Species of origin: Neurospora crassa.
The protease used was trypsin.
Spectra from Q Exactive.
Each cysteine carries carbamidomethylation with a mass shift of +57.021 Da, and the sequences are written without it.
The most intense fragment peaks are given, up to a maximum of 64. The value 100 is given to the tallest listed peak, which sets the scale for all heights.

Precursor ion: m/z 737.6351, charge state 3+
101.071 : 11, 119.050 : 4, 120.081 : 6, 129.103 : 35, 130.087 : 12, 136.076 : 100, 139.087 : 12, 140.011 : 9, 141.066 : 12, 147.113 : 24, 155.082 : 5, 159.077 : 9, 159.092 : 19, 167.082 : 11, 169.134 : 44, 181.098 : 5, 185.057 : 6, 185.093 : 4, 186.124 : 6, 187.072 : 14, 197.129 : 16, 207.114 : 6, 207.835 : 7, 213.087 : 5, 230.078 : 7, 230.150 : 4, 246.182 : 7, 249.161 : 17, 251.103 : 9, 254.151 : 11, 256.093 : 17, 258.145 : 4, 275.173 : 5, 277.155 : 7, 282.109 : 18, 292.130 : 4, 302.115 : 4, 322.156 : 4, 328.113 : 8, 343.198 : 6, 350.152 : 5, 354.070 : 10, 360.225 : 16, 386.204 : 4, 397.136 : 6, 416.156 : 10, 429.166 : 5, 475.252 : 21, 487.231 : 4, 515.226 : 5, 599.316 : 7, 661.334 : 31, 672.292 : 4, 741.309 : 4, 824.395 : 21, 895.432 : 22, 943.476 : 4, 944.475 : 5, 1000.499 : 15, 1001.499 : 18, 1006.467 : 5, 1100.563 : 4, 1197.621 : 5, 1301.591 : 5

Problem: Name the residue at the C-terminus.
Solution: Lysine (K)

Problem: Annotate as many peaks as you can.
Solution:
- 101.071: immonium Q
- 129.103: y1-H2O
- 130.087: y1-NH3
- 136.076: immonium Y
- 147.113: y1
- 159.077: a2
- 159.092: immonium W
- 185.093: internal PD-CO
- 187.072: b2
- 213.087: internal PD
- 230.078: internal DN
- 230.150: internal TK
- 246.182: y2
- 256.093: b3-H3PO4
- 292.130: internal YQ
- 302.115: internal WD
- 322.156: internal YW-CO
- 328.113: internal PDD
- 343.198: y3-NH3
- 350.152: internal YW
- 354.070: b3
- 360.225: y3
- 416.156: internal WDN
- 429.166: internal PDDT
- 475.252: y4
- 515.226: internal WDNV
- 661.334: y5
- 824.395: y6
- 895.432: y7
- 1006.467: y8-NH3
- 1301.591: y10

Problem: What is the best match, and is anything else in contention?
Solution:
* ADS[Phospho]PDDTKDYQAYWDNVK: 98%

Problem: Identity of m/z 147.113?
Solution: For m/z 147.113, the assignment is y1: the last residue (K), charge 1+.

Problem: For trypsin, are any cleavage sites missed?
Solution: 1 missed, following K8.

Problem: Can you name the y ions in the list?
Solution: y1, y2, y3, y4, y5, y6, y7 and y10.

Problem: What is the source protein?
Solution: Phenylalanine--tRNA ligase alpha subunit (NCU05095, Q1K5N8), residues 295 to 312.